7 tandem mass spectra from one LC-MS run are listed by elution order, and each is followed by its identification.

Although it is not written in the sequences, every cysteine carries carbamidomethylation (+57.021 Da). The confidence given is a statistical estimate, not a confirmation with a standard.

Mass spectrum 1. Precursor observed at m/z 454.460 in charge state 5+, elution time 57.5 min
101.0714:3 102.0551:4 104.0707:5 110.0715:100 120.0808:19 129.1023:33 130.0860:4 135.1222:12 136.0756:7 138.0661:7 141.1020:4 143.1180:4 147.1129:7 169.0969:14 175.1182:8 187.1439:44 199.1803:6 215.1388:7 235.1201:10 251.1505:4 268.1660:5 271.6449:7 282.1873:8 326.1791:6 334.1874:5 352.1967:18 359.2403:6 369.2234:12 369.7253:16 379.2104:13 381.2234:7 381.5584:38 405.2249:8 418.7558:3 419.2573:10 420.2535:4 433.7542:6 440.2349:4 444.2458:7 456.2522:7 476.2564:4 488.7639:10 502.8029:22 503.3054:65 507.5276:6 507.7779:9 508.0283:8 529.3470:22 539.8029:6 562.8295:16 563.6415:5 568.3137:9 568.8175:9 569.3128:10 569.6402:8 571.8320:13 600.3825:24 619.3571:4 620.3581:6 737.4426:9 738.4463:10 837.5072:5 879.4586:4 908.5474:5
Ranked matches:
1) (+42.01)-EMLGGRVKTLHPAVHAGILAR - 0.90
What each peak is:
101.0714 3 unassigned
102.0551 4 imm. E
104.0707 5 unassigned
110.0715 100 imm. H
120.0808 19 unassigned
129.1023 33 unassigned
130.0860 4 unassigned
135.1222 12 unassigned
136.0756 7 unassigned
138.0661 7 unassigned
141.1020 4 unassigned
143.1180 4 unassigned
147.1129 7 unassigned
169.0969 14 unassigned
175.1182 8 y1
187.1439 44 unassigned
199.1803 6 unassigned
215.1388 7 unassigned
235.1201 10 unassigned
251.1505 4 unassigned
268.1660 5 int. PAV
271.6449 7 unassigned
282.1873 8 unassigned
326.1791 6 unassigned
334.1874 5 int. TLH-H2O
352.1967 18 int. TLH
359.2403 6 y3
369.2234 12 y7++
369.7253 16 unassigned
379.2104 13 int. AVHA
381.2234 7 y11+++
381.5584 38 unassigned
405.2249 8 int. HPAV
418.7558 3 y8++
419.2573 10 unassigned
420.2535 4 unassigned
433.7542 6 unassigned
440.2349 4 unassigned
444.2458 7 unassigned
456.2522 7 unassigned
476.2564 4 unassigned
488.7639 10 unassigned
502.8029 22 y10++
503.3054 65 unassigned
507.5276 6 unassigned
507.7779 9 b9++
508.0283 8 unassigned
529.3470 22 y5
539.8029 6 unassigned
562.8295 16 unassigned
563.6415 5 unassigned
568.3137 9 unassigned
568.8175 9 unassigned
569.3128 10 unassigned
569.6402 8 unassigned
571.8320 13 unassigned
600.3825 24 y6
619.3571 4 y12-NH3++
620.3581 6 unassigned
737.4426 9 y7
738.4463 10 unassigned
837.5072 5 unassigned
879.4586 4 unassigned
908.5474 5 unassigned

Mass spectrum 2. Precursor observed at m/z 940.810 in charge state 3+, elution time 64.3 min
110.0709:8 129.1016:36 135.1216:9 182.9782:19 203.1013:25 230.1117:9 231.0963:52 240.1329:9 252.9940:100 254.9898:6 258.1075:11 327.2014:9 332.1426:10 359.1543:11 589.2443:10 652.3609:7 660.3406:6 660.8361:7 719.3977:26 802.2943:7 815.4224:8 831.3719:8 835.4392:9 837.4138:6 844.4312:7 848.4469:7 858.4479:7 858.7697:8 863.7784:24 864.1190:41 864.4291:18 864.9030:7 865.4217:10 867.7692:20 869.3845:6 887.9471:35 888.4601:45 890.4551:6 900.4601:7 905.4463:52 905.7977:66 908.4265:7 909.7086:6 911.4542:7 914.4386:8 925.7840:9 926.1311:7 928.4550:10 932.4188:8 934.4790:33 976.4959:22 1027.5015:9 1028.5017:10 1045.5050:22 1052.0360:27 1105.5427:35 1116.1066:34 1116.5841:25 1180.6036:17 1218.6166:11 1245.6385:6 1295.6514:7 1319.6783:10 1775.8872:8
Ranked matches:
1) TETQEKNTLPTKETIEQEKRSEIS with an M+1 precursor - 0.90
What each peak is:
110.0709 8 unassigned
129.1016 36 unassigned
135.1216 9 unassigned
182.9782 19 unassigned
203.1013 25 a2
230.1117 9 unassigned
231.0963 52 b2
240.1329 9 unassigned
252.9940 100 unassigned
254.9898 6 unassigned
258.1075 11 unassigned
327.2014 9 int. PTK
332.1426 10 b3
359.1543 11 int. ETQ
589.2443 10 b5
652.3609 7 unassigned
660.3406 6 y11++
660.8361 7 y11++ isotope
719.3977 26 y6
802.2943 7 unassigned
815.4224 8 unassigned
831.3719 8 b7
835.4392 9 unassigned
837.4138 6 unassigned
844.4312 7 unassigned
848.4469 7 y7
858.4479 7 unassigned
858.7697 8 unassigned
863.7784 24 y22+++
864.1190 41 y22+++ isotope
864.4291 18 unassigned
864.9030 7 unassigned
865.4217 10 unassigned
867.7692 20 unassigned
869.3845 6 unassigned
887.9471 35 y15++
888.4601 45 unassigned
890.4551 6 unassigned
900.4601 7 unassigned
905.4463 52 unassigned
905.7977 66 unassigned
908.4265 7 unassigned
909.7086 6 unassigned
911.4542 7 unassigned
914.4386 8 b8-H2O
925.7840 9 unassigned
926.1311 7 unassigned
928.4550 10 unassigned
932.4188 8 b8
934.4790 33 precursor-H2O+++
976.4959 22 y8
1027.5015 9 b9-H2O
1028.5017 10 b9-NH3
1045.5050 22 b9
1052.0360 27 y18++
1105.5427 35 y9
1116.1066 34 y19++
1116.5841 25 unassigned
1180.6036 17 y20++
1218.6166 11 y10
1245.6385 6 unassigned
1295.6514 7 unassigned
1319.6783 10 y11
1775.8872 8 unassigned

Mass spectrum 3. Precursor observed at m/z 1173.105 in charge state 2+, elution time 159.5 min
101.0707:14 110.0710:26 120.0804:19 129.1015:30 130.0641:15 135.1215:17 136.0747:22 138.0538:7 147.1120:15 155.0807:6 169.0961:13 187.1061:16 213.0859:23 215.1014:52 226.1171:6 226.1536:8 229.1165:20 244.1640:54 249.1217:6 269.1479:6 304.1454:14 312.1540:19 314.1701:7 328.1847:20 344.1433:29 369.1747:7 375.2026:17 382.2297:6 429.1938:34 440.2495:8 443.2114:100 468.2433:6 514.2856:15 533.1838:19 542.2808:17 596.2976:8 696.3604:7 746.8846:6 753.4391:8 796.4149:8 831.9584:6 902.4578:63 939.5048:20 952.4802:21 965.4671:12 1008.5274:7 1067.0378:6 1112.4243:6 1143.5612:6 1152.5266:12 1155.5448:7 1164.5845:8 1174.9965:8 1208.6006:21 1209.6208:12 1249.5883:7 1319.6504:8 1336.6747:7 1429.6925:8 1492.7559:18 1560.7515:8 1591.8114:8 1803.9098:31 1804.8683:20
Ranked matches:
1) VDIDVPDVGVQGPDWHLKMPK - 0.99
What each peak is:
101.0707 14 imm. Q
110.0710 26 imm. H
120.0804 19 unassigned
129.1015 30 y1-H2O
130.0641 15 unassigned
135.1215 17 unassigned
136.0747 22 unassigned
138.0538 7 unassigned
147.1120 15 y1
155.0807 6 int. GP
169.0961 13 unassigned
187.1061 16 a2
213.0859 23 int. PD
215.1014 52 b2
226.1171 6 unassigned
226.1536 8 y2-H2O
229.1165 20 int. DI
244.1640 54 y2
249.1217 6 unassigned
269.1479 6 unassigned
304.1454 14 unassigned
312.1540 19 int. DVP
314.1701 7 unassigned
328.1847 20 b3
344.1433 29 int. DID
369.1747 7 int. PDVG
375.2026 17 y3
382.2297 6 unassigned
429.1938 34 unassigned
440.2495 8 unassigned
443.2114 100 b4
468.2433 6 int. PDVGV
514.2856 15 a5
533.1838 19 unassigned
542.2808 17 b5
596.2976 8 y10-NH3++
696.3604 7 unassigned
746.8846 6 y13++
753.4391 8 y6
796.4149 8 y14++
831.9584 6 unassigned
902.4578 63 y16++
939.5048 20 unassigned
952.4802 21 unassigned
965.4671 12 unassigned
1008.5274 7 unassigned
1067.0378 6 unassigned
1112.4243 6 unassigned
1143.5612 6 unassigned
1152.5266 12 unassigned
1155.5448 7 unassigned
1164.5845 8 precursor-NH3++
1174.9965 8 unassigned
1208.6006 21 unassigned
1209.6208 12 unassigned
1249.5883 7 unassigned
1319.6504 8 y11-NH3
1336.6747 7 y11
1429.6925 8 unassigned
1492.7559 18 y13
1560.7515 8 unassigned
1591.8114 8 unassigned
1803.9098 31 y16
1804.8683 20 unassigned

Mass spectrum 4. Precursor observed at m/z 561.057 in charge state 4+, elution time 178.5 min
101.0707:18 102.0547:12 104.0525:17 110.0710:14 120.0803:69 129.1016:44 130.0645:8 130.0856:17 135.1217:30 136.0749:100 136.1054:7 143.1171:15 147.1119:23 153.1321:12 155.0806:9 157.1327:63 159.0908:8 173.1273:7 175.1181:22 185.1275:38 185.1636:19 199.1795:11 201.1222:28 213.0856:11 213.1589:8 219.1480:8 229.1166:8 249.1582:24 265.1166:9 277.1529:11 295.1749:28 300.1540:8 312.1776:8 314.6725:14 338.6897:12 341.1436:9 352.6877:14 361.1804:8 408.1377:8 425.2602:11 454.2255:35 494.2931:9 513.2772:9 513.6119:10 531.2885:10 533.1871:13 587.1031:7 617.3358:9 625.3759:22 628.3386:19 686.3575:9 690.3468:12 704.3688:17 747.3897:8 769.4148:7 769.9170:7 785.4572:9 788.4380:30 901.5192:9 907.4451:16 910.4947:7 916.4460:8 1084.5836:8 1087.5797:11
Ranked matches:
1) PSRYISPDQLADLYKSFIK - 0.90
What each peak is:
101.0707 18 imm. Q
102.0547 12 unassigned
104.0525 17 unassigned
110.0710 14 unassigned
120.0803 69 imm. F
129.1016 44 y1-H2O
130.0645 8 unassigned
130.0856 17 y1-NH3
135.1217 30 unassigned
136.0749 100 imm. Y
136.1054 7 unassigned
143.1171 15 unassigned
147.1119 23 y1
153.1321 12 unassigned
155.0806 9 unassigned
157.1327 63 unassigned
159.0908 8 unassigned
173.1273 7 unassigned
175.1181 22 unassigned
185.1275 38 unassigned
185.1636 19 unassigned
199.1795 11 unassigned
201.1222 28 unassigned
213.0856 11 unassigned
213.1589 8 unassigned
219.1480 8 unassigned
229.1166 8 unassigned
249.1582 24 unassigned
265.1166 9 unassigned
277.1529 11 unassigned
295.1749 28 unassigned
300.1540 8 int. LAD
312.1776 8 unassigned
314.6725 14 unassigned
338.6897 12 unassigned
341.1436 9 int. PDQ
352.6877 14 b6++
361.1804 8 unassigned
408.1377 8 unassigned
425.2602 11 unassigned
454.2255 35 int. PDQL
494.2931 9 y4
513.2772 9 y13+++
513.6119 10 y13+++ isotope
531.2885 10 unassigned
533.1871 13 unassigned
587.1031 7 unassigned
617.3358 9 b5
625.3759 22 unassigned
628.3386 19 unassigned
686.3575 9 b6-H2O
690.3468 12 unassigned
704.3688 17 b6
747.3897 8 unassigned
769.4148 7 y13++
769.9170 7 y13++ isotope
785.4572 9 y6
788.4380 30 unassigned
901.5192 9 unassigned
907.4451 16 unassigned
910.4947 7 unassigned
916.4460 8 b8
1084.5836 8 unassigned
1087.5797 11 unassigned

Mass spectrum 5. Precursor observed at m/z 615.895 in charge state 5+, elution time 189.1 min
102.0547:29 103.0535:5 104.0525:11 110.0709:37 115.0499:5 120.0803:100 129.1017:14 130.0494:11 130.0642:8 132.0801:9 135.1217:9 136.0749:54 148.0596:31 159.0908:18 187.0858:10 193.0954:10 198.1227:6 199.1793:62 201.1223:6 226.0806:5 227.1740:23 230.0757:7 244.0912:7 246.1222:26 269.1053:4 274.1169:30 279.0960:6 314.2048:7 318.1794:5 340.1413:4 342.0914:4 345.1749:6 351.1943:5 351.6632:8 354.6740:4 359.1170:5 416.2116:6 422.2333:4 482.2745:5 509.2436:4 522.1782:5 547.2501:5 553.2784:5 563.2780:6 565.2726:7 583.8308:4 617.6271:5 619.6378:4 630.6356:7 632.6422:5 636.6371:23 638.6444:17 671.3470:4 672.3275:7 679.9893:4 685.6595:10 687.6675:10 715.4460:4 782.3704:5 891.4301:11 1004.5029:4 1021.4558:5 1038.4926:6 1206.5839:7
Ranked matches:
1) LISWYDNEFGYSNRVVDLMAHMASKE - 0.90
What each peak is:
102.0547 29 imm. E
103.0535 5 unassigned
104.0525 11 imm. M
110.0709 37 imm. H
115.0499 5 unassigned
120.0803 100 imm. F
129.1017 14 unassigned
130.0494 11 y1-H2O
130.0642 8 unassigned
132.0801 9 unassigned
135.1217 9 unassigned
136.0749 54 imm. Y
148.0596 31 y1
159.0908 18 imm. W
187.0858 10 unassigned
193.0954 10 unassigned
198.1227 6 unassigned
199.1793 62 a2
201.1223 6 int. IS
226.0806 5 int. NE-H2O
227.1740 23 b2
230.0757 7 int. DN
244.0912 7 int. NE
246.1222 26 int. SW-CO
269.1053 4 int. HM
274.1169 30 int. SW
279.0960 6 int. YD
314.2048 7 b3
318.1794 5 unassigned
340.1413 4 int. MAH
342.0914 4 unassigned
345.1749 6 y3-H2O
351.1943 5 unassigned
351.6632 8 y6++
354.6740 4 unassigned
359.1170 5 int. DNE
416.2116 6 y4-H2O
422.2333 4 unassigned
482.2745 5 b4-H2O
509.2436 4 y9++
522.1782 5 int. YDNE
547.2501 5 y5-H2O
553.2784 5 unassigned
563.2780 6 y15+++
565.2726 7 unassigned
583.8308 4 unassigned
617.6271 5 y16+++
619.6378 4 unassigned
630.6356 7 unassigned
632.6422 5 unassigned
636.6371 23 y17+++
638.6444 17 unassigned
671.3470 4 unassigned
672.3275 7 unassigned
679.9893 4 unassigned
685.6595 10 y18+++
687.6675 10 unassigned
715.4460 4 unassigned
782.3704 5 unassigned
891.4301 11 unassigned
1004.5029 4 unassigned
1021.4558 5 b8
1038.4926 6 unassigned
1206.5839 7 unassigned

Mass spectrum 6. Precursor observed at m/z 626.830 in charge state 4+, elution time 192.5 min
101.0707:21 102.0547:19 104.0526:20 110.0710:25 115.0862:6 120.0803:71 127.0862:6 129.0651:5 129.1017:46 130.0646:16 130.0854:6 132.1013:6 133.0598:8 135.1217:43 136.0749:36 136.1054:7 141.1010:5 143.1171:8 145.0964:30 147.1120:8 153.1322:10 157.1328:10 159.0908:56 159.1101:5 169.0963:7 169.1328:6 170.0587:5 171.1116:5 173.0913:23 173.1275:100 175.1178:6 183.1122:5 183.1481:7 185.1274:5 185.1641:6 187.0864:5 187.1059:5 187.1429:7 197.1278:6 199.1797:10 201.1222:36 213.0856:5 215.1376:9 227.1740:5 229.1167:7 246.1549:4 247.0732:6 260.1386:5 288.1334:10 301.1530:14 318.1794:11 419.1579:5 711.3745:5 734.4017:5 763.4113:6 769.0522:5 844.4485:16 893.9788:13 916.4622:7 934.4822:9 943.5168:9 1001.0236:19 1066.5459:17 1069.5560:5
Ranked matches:
1) TVTAMDVVYALKRQ(+0.98)GRTLYGFGG - 0.90
What each peak is:
101.0707 21 unassigned
102.0547 19 unassigned
104.0526 20 imm. M
110.0710 25 unassigned
115.0862 6 unassigned
120.0803 71 imm. F
127.0862 6 unassigned
129.0651 5 unassigned
129.1017 46 unassigned
130.0646 16 unassigned
130.0854 6 unassigned
132.1013 6 unassigned
133.0598 8 y2
135.1217 43 unassigned
136.0749 36 imm. Y
136.1054 7 unassigned
141.1010 5 unassigned
143.1171 8 unassigned
145.0964 30 unassigned
147.1120 8 unassigned
153.1322 10 unassigned
157.1328 10 unassigned
159.0908 56 unassigned
159.1101 5 unassigned
169.0963 7 unassigned
169.1328 6 unassigned
170.0587 5 unassigned
171.1116 5 unassigned
173.0913 23 unassigned
173.1275 100 a2
175.1178 6 unassigned
183.1122 5 b2-H2O
183.1481 7 unassigned
185.1274 5 unassigned
185.1641 6 unassigned
187.0864 5 unassigned
187.1059 5 unassigned
187.1429 7 unassigned
197.1278 6 unassigned
199.1797 10 unassigned
201.1222 36 b2
213.0856 5 unassigned
215.1376 9 unassigned
227.1740 5 unassigned
229.1167 7 unassigned
246.1549 4 unassigned
247.0732 6 unassigned
260.1386 5 unassigned
288.1334 10 unassigned
301.1530 14 unassigned
318.1794 11 unassigned
419.1579 5 int. TAMD
711.3745 5 y19+++
734.4017 5 unassigned
763.4113 6 unassigned
769.0522 5 unassigned
844.4485 16 y15++
893.9788 13 y16++
916.4622 7 unassigned
934.4822 9 unassigned
943.5168 9 y17++
1001.0236 19 y18++
1066.5459 17 y19++
1069.5560 5 unassigned

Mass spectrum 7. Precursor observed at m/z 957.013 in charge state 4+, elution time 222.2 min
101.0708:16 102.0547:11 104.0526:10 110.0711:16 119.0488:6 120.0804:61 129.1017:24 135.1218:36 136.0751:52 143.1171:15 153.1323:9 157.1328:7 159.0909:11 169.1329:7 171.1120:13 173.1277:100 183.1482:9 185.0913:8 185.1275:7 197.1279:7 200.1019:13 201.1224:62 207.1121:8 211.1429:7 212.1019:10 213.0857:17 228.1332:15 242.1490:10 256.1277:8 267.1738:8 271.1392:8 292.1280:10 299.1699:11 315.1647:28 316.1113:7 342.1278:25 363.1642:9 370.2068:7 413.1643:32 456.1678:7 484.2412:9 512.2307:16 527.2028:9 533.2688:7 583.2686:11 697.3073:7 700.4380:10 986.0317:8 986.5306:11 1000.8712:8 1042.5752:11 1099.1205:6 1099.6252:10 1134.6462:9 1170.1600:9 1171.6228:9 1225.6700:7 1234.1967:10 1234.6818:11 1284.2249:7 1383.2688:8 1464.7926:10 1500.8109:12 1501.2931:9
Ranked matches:
1) SINPDEAVAYGAAVQAAILMGDKSEKVQDLLLLDVAP - 0.90
What each peak is:
101.0708 16 imm. Q
102.0547 11 imm. E
104.0526 10 imm. M
110.0711 16 unassigned
119.0488 6 unassigned
120.0804 61 unassigned
129.1017 24 unassigned
135.1218 36 unassigned
136.0751 52 imm. Y
143.1171 15 unassigned
153.1323 9 unassigned
157.1328 7 unassigned
159.0909 11 unassigned
169.1329 7 unassigned
171.1120 13 unassigned
173.1277 100 a2
183.1482 9 unassigned
185.0913 8 unassigned
185.1275 7 unassigned
197.1279 7 unassigned
200.1019 13 unassigned
201.1224 62 b2
207.1121 8 unassigned
211.1429 7 unassigned
212.1019 10 unassigned
213.0857 17 unassigned
228.1332 15 unassigned
242.1490 10 int. AVA
256.1277 8 unassigned
267.1738 8 unassigned
271.1392 8 int. QAA
292.1280 10 unassigned
299.1699 11 unassigned
315.1647 28 b3
316.1113 7 unassigned
342.1278 25 unassigned
363.1642 9 unassigned
370.2068 7 unassigned
413.1643 32 unassigned
456.1678 7 unassigned
484.2412 9 unassigned
512.2307 16 unassigned
527.2028 9 unassigned
533.2688 7 unassigned
583.2686 11 unassigned
697.3073 7 unassigned
700.4380 10 unassigned
986.0317 8 y18++
986.5306 11 y18++ isotope
1000.8712 8 unassigned
1042.5752 11 y19++
1099.1205 6 y20++
1099.6252 10 y20++ isotope
1134.6462 9 y21++
1170.1600 9 y22++
1171.6228 9 unassigned
1225.6700 7 y23-NH3++
1234.1967 10 y23++
1234.6818 11 unassigned
1284.2249 7 unassigned
1383.2688 8 y27++
1464.7926 10 y28++
1500.8109 12 unassigned
1501.2931 9 unassigned

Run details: The sample is from Homo sapiens. The fragmentation method was HCD.